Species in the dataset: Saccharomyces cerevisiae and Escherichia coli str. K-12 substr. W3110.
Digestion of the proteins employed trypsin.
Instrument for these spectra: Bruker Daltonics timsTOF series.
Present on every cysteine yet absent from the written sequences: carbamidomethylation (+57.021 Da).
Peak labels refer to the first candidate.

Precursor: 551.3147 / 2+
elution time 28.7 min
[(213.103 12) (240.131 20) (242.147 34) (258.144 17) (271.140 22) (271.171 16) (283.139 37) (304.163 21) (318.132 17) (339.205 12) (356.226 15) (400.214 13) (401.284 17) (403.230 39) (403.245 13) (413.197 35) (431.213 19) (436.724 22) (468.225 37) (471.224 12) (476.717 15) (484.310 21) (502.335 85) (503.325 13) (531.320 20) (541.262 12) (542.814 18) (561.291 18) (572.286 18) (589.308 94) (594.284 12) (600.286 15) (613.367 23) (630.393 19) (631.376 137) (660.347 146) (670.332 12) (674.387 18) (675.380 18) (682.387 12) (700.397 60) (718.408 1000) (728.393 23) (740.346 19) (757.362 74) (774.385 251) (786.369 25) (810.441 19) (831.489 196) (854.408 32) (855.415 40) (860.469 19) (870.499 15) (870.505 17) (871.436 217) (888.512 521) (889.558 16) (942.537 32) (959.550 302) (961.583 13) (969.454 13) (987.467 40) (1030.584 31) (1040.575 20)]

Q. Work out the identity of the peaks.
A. 401.284 is y3 +LLR, 502.335 is y4 +T, 631.376 is y5 +E, 718.408 is y6 +S, 831.489 is y7 +I, 888.512 is y8 +G, 959.550 is y9 +A, 1030.584 is y10 +A, 271.140 is b4, 613.367 is y5-H2O, 700.397 is y6-H2O, 870.505 is y8-H2O, 240.131 is internal GIS-H2O, 242.147 is internal AGI, 258.144 is internal GIS, 431.213 is internal ISET

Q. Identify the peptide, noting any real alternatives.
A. AAAGISETLLR
Conf.: secure
Probably mixed in: IDPNAWVER, 2+, precursor 550.28. Ions: 304.163 is y2, 403.230 is y3, 589.308 is y4, 660.347 is y5, 774.385 is y6, 871.436 is y7